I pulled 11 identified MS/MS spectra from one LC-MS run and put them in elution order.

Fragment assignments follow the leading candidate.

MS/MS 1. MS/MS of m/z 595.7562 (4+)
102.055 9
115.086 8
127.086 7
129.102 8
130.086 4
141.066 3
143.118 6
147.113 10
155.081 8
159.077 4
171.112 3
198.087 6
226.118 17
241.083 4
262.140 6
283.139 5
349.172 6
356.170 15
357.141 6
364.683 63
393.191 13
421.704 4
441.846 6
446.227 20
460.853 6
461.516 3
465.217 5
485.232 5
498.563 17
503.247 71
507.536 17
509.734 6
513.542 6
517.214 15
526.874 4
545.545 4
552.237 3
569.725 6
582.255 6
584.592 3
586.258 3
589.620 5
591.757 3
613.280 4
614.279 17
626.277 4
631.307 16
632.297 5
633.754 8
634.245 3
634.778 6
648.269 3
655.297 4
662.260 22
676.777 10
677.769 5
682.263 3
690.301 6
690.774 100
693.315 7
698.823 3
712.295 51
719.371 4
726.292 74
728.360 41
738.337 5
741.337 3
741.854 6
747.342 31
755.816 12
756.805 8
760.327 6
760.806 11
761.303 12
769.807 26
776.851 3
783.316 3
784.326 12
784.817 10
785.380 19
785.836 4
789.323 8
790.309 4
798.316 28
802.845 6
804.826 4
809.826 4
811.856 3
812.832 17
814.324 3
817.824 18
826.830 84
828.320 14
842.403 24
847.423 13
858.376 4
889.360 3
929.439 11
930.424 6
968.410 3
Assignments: y1 147.113 | y2 262.140 | y3 349.172 | y4 446.227 | y5 503.247 | y6 631.307 | y7 728.360 | y7^2+ 364.683 | y8 785.380 | y8^2+ 393.191 | y9 842.403 | y9^2+ 421.704 | y10 929.439 | y10^2+ 465.217 | b9^2+ 569.725 | b11^2+ 633.754 | b12^2+ 662.260 | b12^3+ 441.846 | b13^2+ 690.774 | b13^3+ 460.853 | b14^2+ 726.292 | b15^2+ 769.807 | b15^3+ 513.542 | b16^2+ 798.316 | b17^2+ 826.830 | y1-H2O 129.102 | y1-NH3 130.086 | y5-H2O 485.232 | y6-NH3 614.279 | y7-NH3^2+ 356.170 | y15-NH3^2+ 613.280 | b13-NH3^2+ 682.263 | b15-H2O^2+ 760.806 | b15-NH3^2+ 761.303 | b16-H2O^2+ 789.323 | b17-H2O^2+ 817.824 | GP-CO internal 127.086 | AS-H2O internal 141.066 | GP internal 155.081 | AS internal 159.077 | PQ internal 226.118 | GPQ internal 283.139 | GPSD internal 357.141 | PQGPSD internal 582.255 | imm. E 102.055
Suggested sequence: MC[+57.0215]GRC[+57.0215]MRGEAGGGASGGPQGPSDK (very strong, 99%)
Cleavages seen: 14 of 23

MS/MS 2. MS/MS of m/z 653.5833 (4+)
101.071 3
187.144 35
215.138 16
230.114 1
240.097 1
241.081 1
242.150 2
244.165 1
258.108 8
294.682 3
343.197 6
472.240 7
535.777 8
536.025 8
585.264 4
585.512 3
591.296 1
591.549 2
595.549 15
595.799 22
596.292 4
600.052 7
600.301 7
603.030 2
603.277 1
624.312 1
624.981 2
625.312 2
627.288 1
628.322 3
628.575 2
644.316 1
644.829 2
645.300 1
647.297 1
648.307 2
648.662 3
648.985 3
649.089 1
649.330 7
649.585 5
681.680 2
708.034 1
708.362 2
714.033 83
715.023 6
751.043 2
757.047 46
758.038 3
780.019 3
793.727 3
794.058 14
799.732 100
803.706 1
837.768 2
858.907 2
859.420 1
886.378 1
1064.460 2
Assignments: y4^2+ 294.682 | y17^3+ 624.981 | y18^3+ 648.662 | y19^3+ 681.680 | y20^3+ 714.033 | y21^3+ 757.047 | y22^3+ 799.732 | y22^4+ 600.052 | y23^4+ 628.322 | b2 215.138 | b3 343.197 | b4 472.240 | a2 187.144 | parent-NH3^4+ 649.330 | QT internal 230.114 | QE-H2O internal 240.097 | LQ internal 242.150 | QE internal 258.108 | imm. Q 101.071 | y22^4+ 13C 600.301 | y17^3+ 13C 625.312 | y23^4+ 13C 628.575 | parent-NH3^4+ 13C 649.585
Suggested sequence: TLQEPVARPSGASSSQTPNDKERR (strong, 90%)
Cleavages seen: 8 of 23

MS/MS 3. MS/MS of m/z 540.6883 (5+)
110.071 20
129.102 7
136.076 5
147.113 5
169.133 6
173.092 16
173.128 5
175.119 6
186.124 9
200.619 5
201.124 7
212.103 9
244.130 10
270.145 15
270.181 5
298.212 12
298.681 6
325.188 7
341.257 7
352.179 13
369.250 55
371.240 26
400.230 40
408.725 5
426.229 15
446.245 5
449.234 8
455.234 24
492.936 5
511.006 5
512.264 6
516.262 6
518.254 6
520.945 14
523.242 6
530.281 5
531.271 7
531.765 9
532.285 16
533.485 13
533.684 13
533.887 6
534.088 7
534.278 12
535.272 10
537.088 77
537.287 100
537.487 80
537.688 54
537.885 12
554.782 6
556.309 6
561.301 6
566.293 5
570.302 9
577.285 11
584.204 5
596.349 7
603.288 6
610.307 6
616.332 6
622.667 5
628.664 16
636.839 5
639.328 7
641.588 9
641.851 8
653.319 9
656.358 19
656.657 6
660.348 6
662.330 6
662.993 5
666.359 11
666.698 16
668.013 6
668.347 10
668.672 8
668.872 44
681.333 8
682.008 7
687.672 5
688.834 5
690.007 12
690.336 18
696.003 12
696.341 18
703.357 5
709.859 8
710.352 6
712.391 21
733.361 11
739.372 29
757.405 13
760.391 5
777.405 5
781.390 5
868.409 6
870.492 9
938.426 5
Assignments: y1 175.119 | y3 371.240 | y3^2+ 186.124 | y10^2+ 556.309 | y12^2+ 668.872 | y12^3+ 446.245 | y13^2+ 712.391 | y14^3+ 520.945 | y17^3+ 628.664 | y18^3+ 666.359 | b5 566.293 | b6 703.357 | b6^2+ 352.179 | b7^2+ 408.725 | b10^2+ 570.302 | b11^3+ 426.229 | b12^3+ 455.234 | b20^3+ 739.372 | y12-NH3^2+ 660.348 | b10-H2O^2+ 561.301 | parent-H2O^5+ 537.088 | parent-NH3^5+ 537.287 | imm. H 110.071 | parent-NH3^5+ 13C 537.487 | parent-NH3^5+ 13C2 537.688 | parent-NH3^5+ 13C3 537.885 | y18^3+ 13C 666.698
Suggested sequence: HTVVEHLVSHHSPQRTESPGIPVR (strong, 90%)
Cleavages seen: 10 of 23

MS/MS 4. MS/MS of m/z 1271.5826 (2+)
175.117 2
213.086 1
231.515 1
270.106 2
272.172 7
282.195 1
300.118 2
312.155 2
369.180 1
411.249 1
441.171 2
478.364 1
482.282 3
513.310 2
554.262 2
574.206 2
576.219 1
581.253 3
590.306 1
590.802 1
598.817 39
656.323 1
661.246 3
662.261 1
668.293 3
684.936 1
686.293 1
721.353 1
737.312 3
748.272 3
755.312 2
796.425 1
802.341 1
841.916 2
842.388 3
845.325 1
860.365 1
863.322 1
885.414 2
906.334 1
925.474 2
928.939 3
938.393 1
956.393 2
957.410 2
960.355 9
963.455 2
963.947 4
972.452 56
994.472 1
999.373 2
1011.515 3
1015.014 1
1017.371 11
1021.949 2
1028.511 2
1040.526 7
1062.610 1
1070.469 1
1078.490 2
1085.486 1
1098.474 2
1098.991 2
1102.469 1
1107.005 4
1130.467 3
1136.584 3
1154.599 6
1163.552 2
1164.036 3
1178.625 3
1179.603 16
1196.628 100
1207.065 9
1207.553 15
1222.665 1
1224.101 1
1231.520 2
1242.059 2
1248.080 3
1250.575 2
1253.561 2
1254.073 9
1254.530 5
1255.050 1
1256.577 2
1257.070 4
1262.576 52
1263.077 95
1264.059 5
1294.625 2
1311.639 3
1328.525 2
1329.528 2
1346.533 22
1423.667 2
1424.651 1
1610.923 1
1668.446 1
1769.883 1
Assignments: y1 175.117 | y2 272.172 | y10 1196.628 | y11 1311.639 | y15^2+ 841.916 | y16^2+ 885.414 | y17^2+ 928.939 | y18^2+ 972.452 | y20^2+ 1078.490 | y21^2+ 1107.005 | y22^2+ 1163.552 | y23^2+ 1207.065 | b7 686.293 | b9 860.365 | b12 1102.469 | b13 1231.520 | b14 1346.533 | y3-NH3 411.249 | y4-NH3 482.282 | y6-NH3 796.425 | y8-NH3 1011.515 | y10-H2O 1178.625 | y10-NH3 1179.603 | y11-NH3 1294.625 | y12-NH3 1423.667 | y18-H2O^2+ 963.455 | y18-NH3^2+ 963.947 | y21-NH3^2+ 1098.474 | b3-H2O 312.155 | b4-H2O 369.180 | b6-H2O 581.253 | b7-H2O 668.293 | b8-H2O 755.312 | b11-H2O 956.393 | b14-H2O 1328.525 | b14-NH3 1329.528 | parent-H2O^2+ 1262.576 | parent-NH3^2+ 1263.077 | PD internal 213.086 | GPD internal 270.106 | PDS internal 300.118
Suggested sequence: ESLGPDSSSGGQEDPASQQWARPR (very strong, 99%)
Cleavages seen: 13 of 23

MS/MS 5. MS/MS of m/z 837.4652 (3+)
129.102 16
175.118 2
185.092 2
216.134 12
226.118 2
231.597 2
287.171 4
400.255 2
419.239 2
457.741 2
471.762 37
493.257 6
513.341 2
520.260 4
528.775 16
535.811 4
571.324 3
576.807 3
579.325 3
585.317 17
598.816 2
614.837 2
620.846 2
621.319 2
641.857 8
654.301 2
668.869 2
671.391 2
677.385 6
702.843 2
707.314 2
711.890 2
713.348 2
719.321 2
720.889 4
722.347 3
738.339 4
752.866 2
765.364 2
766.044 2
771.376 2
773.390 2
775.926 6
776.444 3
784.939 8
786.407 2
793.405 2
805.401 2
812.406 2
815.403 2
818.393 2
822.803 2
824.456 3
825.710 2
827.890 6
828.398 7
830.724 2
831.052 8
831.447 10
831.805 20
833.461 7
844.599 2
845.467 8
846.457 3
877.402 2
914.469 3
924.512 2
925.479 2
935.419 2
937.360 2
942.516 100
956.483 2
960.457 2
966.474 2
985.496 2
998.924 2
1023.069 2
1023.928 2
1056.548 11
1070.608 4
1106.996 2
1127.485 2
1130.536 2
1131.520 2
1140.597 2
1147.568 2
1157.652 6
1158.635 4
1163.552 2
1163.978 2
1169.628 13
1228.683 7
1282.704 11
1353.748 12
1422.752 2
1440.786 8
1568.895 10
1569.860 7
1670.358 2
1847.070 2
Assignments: y1 175.118 | y8 845.467 | y9 942.516 | y9^2+ 471.762 | y10 1070.608 | y10^2+ 535.811 | y11 1157.652 | y11^2+ 579.325 | y12 1228.683 | y12^2+ 614.837 | y13^2+ 671.391 | b7 786.407 | b8 914.469 | b8^2+ 457.741 | b9 985.496 | b9^2+ 493.257 | b10 1056.548 | b10^2+ 528.775 | b11 1169.628 | b11^2+ 585.317 | b12 1282.704 | b12^2+ 641.857 | b13 1353.748 | b13^2+ 677.385 | b14 1440.786 | b14^2+ 720.889 | b15 1568.895 | b15^2+ 784.939 | b16^2+ 833.461 | b20^2+ 1023.069 | y9-H2O 924.512 | y9-NH3 925.479 | y11-NH3 1140.597 | b10-NH3^2+ 520.260 | b11-NH3^2+ 576.807 | b13-NH3^2+ 668.869 | b14-H2O 1422.752 | b14-H2O^2+ 711.890 | b15-H2O^2+ 775.926 | b16-H2O^2+ 824.456 | parent-H2O^3+ 831.447 | parent-NH3^3+ 831.805 | SK internal 216.134 | ASK internal 287.171 | LASK internal 400.255
Suggested sequence: ITRETNAQAALLASKPPGPKGFSR (very strong, 99%)
Cleavages seen: 12 of 23

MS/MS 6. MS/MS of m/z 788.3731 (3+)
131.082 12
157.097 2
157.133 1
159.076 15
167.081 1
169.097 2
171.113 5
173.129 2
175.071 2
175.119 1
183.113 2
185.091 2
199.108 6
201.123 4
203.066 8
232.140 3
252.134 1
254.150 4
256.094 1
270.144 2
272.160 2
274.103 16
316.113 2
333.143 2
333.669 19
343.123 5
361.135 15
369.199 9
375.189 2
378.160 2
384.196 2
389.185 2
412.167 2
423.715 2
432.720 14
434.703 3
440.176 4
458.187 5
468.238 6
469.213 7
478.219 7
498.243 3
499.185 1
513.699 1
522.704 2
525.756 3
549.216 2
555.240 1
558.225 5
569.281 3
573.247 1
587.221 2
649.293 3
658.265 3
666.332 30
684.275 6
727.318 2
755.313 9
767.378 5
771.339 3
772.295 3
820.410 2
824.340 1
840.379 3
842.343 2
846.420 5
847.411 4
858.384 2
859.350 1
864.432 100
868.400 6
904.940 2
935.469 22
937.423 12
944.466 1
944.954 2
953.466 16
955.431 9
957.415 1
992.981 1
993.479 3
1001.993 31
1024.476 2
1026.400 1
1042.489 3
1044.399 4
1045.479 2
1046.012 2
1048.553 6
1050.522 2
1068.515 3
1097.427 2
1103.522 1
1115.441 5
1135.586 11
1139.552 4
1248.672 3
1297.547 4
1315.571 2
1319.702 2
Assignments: y1 175.119 | y2 232.140 | y3 369.199 | y4 498.243 | y5 569.281 | y6 666.332 | y6^2+ 333.669 | y7 767.378 | y7^2+ 384.196 | y8 864.432 | y8^2+ 432.720 | y9 935.469 | y9^2+ 468.238 | y10 1048.553 | y11 1135.586 | y12 1248.672 | y13 1319.702 | y18^2+ 904.940 | y19^2+ 953.466 | y20^2+ 1001.993 | b2 159.076 | b3 274.103 | b4 361.135 | b5 458.187 | b6 555.240 | b8 772.295 | b11 1044.399 | b12 1115.441 | y7-H2O^2+ 375.189 | y8-H2O 846.420 | y8-NH3 847.411 | y8-H2O^2+ 423.715 | y19-H2O^2+ 944.466 | y19-NH3^2+ 944.954 | y20-H2O^2+ 992.981 | y20-NH3^2+ 993.479 | b3-H2O 256.094 | b4-H2O 343.123 | b5-H2O 440.176 | b11-H2O 1026.400 | b12-H2O 1097.427 | b14-H2O 1297.547 | a2 131.082 | a4 333.143 | SP-CO internal 157.097 | SP-H2O internal 167.081 | AP internal 169.097 | PT-CO internal 171.113 | LS-CO internal 173.129 | DS-CO internal 175.071 | LS-H2O internal 183.113 | SP internal 185.091 | PT internal 199.108 | LS internal 201.123 | DS internal 203.066 | PPG internal 252.134 | ALS-H2O internal 254.150 | APT internal 270.144 | ALS internal 272.160 | PPGC[+57.0215] internal 412.167 | PGC[+57.0215]SGQ internal 587.221
Suggested sequence: SADSPPGC[+57.0215]SGQALSLAPTPAEHGR (very strong, 99%)
Cleavages seen: 19 of 23

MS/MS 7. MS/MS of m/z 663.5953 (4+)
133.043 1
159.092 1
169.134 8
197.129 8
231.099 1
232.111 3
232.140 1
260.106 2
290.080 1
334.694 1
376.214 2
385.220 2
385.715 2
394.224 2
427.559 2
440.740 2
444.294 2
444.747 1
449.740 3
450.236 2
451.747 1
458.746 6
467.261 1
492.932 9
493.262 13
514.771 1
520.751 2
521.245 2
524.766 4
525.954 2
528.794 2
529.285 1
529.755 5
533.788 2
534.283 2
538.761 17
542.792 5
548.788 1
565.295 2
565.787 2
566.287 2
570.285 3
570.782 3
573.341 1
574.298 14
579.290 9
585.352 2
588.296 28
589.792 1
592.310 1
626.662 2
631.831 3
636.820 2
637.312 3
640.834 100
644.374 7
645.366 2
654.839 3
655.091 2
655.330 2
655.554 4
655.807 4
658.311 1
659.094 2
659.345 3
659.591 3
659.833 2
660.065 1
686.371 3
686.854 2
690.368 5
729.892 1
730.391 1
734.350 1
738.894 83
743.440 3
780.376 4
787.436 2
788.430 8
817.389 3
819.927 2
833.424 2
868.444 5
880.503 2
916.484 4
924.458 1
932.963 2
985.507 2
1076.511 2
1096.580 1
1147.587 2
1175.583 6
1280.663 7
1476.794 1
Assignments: y2 232.140 | y4 444.294 | y5 573.341 | y6 644.374 | y7 743.440 | y8 880.503 | y10 1096.580 | y10^2+ 548.788 | y11^2+ 592.310 | y12 1280.663 | y12^2+ 640.834 | y12^3+ 427.559 | y13^2+ 690.368 | y14 1476.794 | y14^2+ 738.894 | y14^3+ 492.932 | y15^2+ 788.430 | y15^3+ 525.954 | y16^2+ 868.444 | y16^3+ 579.290 | y17^2+ 932.963 | b5 585.352 | b7 787.436 | b7^2+ 394.224 | b8 916.484 | b8^2+ 458.746 | b9 1076.511 | b9^2+ 538.761 | b10 1175.583 | b10^2+ 588.296 | b11^2+ 636.820 | y12-H2O^2+ 631.831 | y14-H2O^2+ 729.892 | y14-NH3^2+ 730.391 | y17-NH3^2+ 924.458 | b6-H2O^2+ 334.694 | b7-H2O^2+ 385.220 | b7-NH3^2+ 385.715 | b8-H2O^2+ 449.740 | b8-NH3^2+ 450.236 | b9-H2O^2+ 529.755 | a10 1147.587 | parent-H2O^4+ 659.094 | parent-NH3^4+ 659.345 | VP-CO internal 169.134 | VP internal 197.129 | TE internal 231.099 | C[+57.0215]V-CO internal 232.111 | C[+57.0215]V internal 260.106 | EC[+57.0215] internal 290.080 | imm. C(cam) 133.043 | parent-NH3^4+ 13C 659.591
Suggested sequence: RKSVNTTEC[+57.0215]VPVPSSEHVAEIVGR (very strong, 99%)
Cleavages seen: 15 of 23

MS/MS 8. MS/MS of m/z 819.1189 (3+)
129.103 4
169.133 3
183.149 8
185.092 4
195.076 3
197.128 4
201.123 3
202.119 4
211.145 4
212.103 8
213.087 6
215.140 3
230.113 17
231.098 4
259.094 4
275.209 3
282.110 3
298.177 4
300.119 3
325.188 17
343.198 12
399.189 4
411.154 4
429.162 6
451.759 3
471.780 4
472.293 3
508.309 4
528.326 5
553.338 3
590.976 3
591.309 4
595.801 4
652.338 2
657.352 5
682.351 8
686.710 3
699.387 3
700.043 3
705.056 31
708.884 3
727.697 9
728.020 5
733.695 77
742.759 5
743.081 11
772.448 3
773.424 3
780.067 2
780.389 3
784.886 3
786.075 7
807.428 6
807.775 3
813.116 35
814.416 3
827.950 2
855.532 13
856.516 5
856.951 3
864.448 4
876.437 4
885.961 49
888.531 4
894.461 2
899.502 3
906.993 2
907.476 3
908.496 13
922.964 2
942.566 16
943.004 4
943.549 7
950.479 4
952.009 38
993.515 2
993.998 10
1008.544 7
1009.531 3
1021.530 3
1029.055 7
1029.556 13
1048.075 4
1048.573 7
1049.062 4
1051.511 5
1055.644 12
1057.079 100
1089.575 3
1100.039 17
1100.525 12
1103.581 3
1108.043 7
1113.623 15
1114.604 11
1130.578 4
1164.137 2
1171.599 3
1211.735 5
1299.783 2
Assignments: y2 275.209 | y7 855.532 | y8 942.566 | y8^2+ 471.780 | y9 1055.644 | y9^2+ 528.326 | y11 1211.735 | y15^2+ 772.448 | y18^2+ 908.496 | y19^2+ 952.009 | y20^2+ 1008.544 | y21^2+ 1057.079 | y21^3+ 705.056 | y22^2+ 1113.623 | y23^2+ 1164.137 | b2 230.113 | b3 343.198 | b5 553.338 | y1-H2O 129.103 | y16-NH3^2+ 827.950 | y18-H2O^2+ 899.502 | y19-H2O^2+ 943.004 | y21-H2O^2+ 1048.075 | y21-NH3^2+ 1048.573 | b2-H2O 212.103 | b2-NH3 213.087 | b3-H2O 325.188 | b9-H2O 894.461 | a2 202.119 | parent-H2O^3+ 813.116 | LP-CO internal 183.149 | SP internal 185.092 | TL-H2O internal 197.128 | IS internal 201.123 | LP internal 211.145 | TL internal 215.140 | PIS internal 298.177
Suggested sequence: QTLPISGSQTGSSGVISPQELLKK (very strong, 99%)
Cleavages seen: 12 of 23

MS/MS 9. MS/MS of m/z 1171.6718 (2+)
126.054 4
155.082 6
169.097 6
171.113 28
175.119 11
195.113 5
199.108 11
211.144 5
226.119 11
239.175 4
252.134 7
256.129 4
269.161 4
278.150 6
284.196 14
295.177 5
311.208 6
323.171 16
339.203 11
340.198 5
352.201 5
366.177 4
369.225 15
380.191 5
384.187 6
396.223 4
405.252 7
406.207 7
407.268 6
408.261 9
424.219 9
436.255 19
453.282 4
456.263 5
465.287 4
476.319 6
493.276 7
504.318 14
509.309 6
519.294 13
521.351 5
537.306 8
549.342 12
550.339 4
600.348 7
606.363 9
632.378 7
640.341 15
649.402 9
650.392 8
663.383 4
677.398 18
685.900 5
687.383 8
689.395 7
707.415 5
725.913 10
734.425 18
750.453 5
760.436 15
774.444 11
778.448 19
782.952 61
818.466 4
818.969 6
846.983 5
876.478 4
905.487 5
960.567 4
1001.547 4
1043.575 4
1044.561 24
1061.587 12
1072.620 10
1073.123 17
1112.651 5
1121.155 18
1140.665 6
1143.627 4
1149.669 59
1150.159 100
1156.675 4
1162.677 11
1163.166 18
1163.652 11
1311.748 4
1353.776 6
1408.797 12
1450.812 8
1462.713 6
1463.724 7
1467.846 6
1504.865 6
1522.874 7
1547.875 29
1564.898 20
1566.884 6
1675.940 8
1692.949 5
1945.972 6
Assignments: y1 175.119 | y3 369.225 | y4 456.263 | y6 640.341 | y10 1061.587 | y13^2+ 685.900 | y14 1467.846 | y14^2+ 734.425 | y15 1564.898 | y15^2+ 782.952 | y16^2+ 818.466 | y17 1692.949 | y17^2+ 846.983 | y22^2+ 1072.620 | y23^2+ 1121.155 | b2 199.108 | b5 424.219 | b6 537.306 | b7 650.392 | b8 707.415 | b9 778.448 | y3-NH3 352.201 | y8-NH3 876.478 | y10-H2O 1043.575 | y10-NH3 1044.561 | y11-NH3 1143.627 | y13-NH3 1353.776 | y14-NH3 1450.812 | y14-NH3^2+ 725.913 | y15-NH3 1547.875 | y15-NH3^2+ 774.444 | y17-NH3 1675.940 | b3-H2O 278.150 | b5-H2O 406.207 | b6-H2O 519.294 | b7-H2O 632.378 | b8-H2O 689.395 | b9-H2O 760.436 | a2 171.113 | a5 396.223 | a6 509.309 | a9 750.453 | parent-H2O^2+ 1162.677 | parent-NH3^2+ 1163.166 | PG internal 155.082 | AP internal 169.097 | PP internal 195.113 | PL internal 211.144 | PGA internal 226.119 | PPG internal 252.134 | LLG internal 284.196 | PPGA internal 323.171 | PGAL internal 339.203 | PPPL internal 405.252 | PPLV internal 407.268 | PPGAL internal 436.255 | PPPLV internal 504.318 | PPGALL internal 549.342 | y16^2+ 13C 818.969 | y22^2+ 13C 1073.123
Suggested sequence: TPPGALLGAPPPLVPAPRPSSPPR (very strong, 99%)
Cleavages seen: 14 of 23

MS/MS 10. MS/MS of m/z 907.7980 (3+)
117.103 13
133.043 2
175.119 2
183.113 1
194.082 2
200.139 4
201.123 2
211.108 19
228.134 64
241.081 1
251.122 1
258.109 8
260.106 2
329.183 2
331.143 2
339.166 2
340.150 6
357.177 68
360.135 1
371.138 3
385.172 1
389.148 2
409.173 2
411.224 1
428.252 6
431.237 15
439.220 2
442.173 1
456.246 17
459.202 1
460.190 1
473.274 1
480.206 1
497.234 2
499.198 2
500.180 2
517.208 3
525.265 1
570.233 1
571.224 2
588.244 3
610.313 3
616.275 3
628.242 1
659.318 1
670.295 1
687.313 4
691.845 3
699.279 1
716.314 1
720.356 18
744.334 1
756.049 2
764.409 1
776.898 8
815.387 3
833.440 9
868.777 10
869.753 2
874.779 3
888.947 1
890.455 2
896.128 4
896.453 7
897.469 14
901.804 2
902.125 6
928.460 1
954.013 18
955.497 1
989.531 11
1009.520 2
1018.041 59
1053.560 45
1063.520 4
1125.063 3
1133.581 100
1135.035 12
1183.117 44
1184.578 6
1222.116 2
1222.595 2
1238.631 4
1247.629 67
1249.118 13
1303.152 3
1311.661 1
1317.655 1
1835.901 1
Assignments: y1 175.119 | y3 431.237 | y9 1063.520 | y10^2+ 610.313 | y11^2+ 691.845 | y12^2+ 720.356 | y13^2+ 776.898 | y14^2+ 833.440 | y15^2+ 897.469 | y16^2+ 954.013 | y17^2+ 989.531 | y18^2+ 1018.041 | y19^2+ 1053.560 | y20^2+ 1133.581 | y21^2+ 1183.117 | y22^2+ 1247.629 | y23^2+ 1311.661 | y23^3+ 874.779 | b2 228.134 | b3 357.177 | b4 456.246 | b5 616.275 | b6 687.313 | b7 744.334 | b9 928.460 | y20-NH3^2+ 1125.063 | y22-H2O^2+ 1238.631 | y23-NH3^2+ 1303.152 | b2-NH3 211.108 | b3-H2O 339.166 | b3-NH3 340.150 | b4-NH3 439.220 | a2 200.139 | a3 329.183 | a4 428.252 | a6 659.318 | parent-NH3^3+ 902.125 | QE internal 258.109 | VC[+57.0215] internal 260.106 | VC[+57.0215]A internal 331.143 | C[+57.0215]AGA internal 360.135 | EVC[+57.0215]-H2O internal 371.138 | EVC[+57.0215] internal 389.148 | EVC[+57.0215]A internal 460.190 | QEVC[+57.0215] internal 517.208 | imm. C(cam) 133.043
Suggested sequence: VQEVC[+57.0215]AGALQLLGYRPVYSADQQR (very strong, 99%)
Cleavages seen: 17 of 23

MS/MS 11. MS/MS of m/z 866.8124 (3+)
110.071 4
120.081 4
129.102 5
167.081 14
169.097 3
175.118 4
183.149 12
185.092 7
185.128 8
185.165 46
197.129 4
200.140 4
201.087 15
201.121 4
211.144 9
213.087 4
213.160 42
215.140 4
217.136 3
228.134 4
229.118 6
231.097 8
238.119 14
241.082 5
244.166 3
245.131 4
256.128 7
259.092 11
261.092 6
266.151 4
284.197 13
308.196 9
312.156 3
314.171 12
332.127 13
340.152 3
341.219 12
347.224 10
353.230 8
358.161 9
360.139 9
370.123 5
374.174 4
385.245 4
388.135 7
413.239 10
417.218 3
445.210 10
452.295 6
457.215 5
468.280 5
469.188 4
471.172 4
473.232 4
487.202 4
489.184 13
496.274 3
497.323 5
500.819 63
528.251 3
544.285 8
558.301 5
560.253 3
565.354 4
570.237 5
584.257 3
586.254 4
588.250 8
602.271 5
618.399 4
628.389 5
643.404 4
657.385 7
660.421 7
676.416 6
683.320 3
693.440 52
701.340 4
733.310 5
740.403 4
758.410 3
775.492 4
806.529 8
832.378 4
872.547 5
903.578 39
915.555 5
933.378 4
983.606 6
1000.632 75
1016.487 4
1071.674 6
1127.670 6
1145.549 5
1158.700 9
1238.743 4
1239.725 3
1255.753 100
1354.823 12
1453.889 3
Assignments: y2 244.166 | y3 341.219 | y4 497.323 | y6 693.440 | y6^2+ 347.224 | y7 806.529 | y8 903.578 | y8^2+ 452.295 | y9 1000.632 | y9^2+ 500.819 | y10 1071.674 | y11 1158.700 | y12 1255.753 | y13 1354.823 | y14 1453.889 | b2 213.160 | b3 284.197 | b4 413.239 | b5 544.285 | b7 758.410 | b10 1145.549 | y1-H2O 129.102 | y6-NH3 676.416 | y9-NH3 983.606 | b7-H2O 740.403 | a2 185.165 | a4 385.245 | PS-H2O internal 167.081 | AP internal 169.097 | PL-CO internal 183.149 | PS internal 185.092 | LA internal 185.128 | VP internal 197.129 | AE internal 201.087 | PL internal 211.144 | TE-H2O internal 213.087 | LT internal 215.140 | ML-CO internal 217.136 | EV internal 229.118 | TE internal 231.097 | PSA-H2O internal 238.119 | EE-H2O internal 241.082 | ML internal 245.131 | PSA internal 256.128 | EE internal 259.092 | EM internal 261.092 | APP internal 266.151 | PPL internal 308.196 | LAE internal 314.171 | AEM internal 332.127 | EEV-H2O internal 340.152 | PVR internal 353.230 | EEV internal 358.161 | TEE internal 360.139 | EEE-H2O internal 370.123 | EML internal 374.174 | EEE internal 388.135 | LAEM internal 445.210 | EEEV internal 487.202 | TEEE internal 489.184 | PPLPVR internal 660.421
Suggested sequence: VLAEMLTEEEVVPSAPPLPVRPPK (very strong, 99%)
Cleavages seen: 17 of 23

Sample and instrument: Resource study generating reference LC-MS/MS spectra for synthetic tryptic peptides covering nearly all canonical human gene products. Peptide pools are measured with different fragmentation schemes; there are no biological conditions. Conditions of this sample: run type: standard. MS2 fragmentation method: HCD. Material: synthetic peptides.